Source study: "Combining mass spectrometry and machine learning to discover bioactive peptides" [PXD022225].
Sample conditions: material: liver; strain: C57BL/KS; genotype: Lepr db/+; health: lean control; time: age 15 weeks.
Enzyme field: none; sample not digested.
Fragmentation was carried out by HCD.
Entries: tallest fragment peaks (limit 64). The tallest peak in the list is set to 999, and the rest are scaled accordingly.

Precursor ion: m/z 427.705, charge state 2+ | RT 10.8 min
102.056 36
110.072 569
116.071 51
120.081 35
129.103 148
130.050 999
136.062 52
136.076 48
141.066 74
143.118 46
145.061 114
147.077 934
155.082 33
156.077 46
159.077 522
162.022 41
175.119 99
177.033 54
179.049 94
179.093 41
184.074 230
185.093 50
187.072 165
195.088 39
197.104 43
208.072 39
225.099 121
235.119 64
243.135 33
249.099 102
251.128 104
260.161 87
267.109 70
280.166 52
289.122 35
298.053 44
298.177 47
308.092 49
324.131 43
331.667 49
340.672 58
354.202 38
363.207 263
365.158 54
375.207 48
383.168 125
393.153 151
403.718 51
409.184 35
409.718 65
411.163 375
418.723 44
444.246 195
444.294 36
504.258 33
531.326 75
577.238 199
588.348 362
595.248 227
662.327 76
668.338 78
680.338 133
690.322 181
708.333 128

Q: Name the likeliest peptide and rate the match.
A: {"DASHPSLQ": "98%"}

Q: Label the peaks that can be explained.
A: 130.050: y1-NH3; 147.077: y1; 110.072: immonium H; 159.077: a2; 411.163: b4; 595.248: b6; 577.238: b6-H2O; 444.246: y4; 690.322: b7-H2O; 187.072: b2; 393.153: b4-H2O; 680.338: a7; 708.333: b7; 383.168: a4; 225.099: int(SH); 260.161: y2; 668.338: y6; 235.119: int(HP); 280.166: int(PSL-H2O); 185.093: int(PS); 298.177: int(PSL); 197.104: int(SH-CO); 289.122: b6-H2O++; 409.184: int(SHPS); 243.135: y2-NH3

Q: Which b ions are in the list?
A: b2, b4, b6 and b7.

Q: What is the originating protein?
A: Procathepsin L (Ctsl, P06797), residues 250 to 257.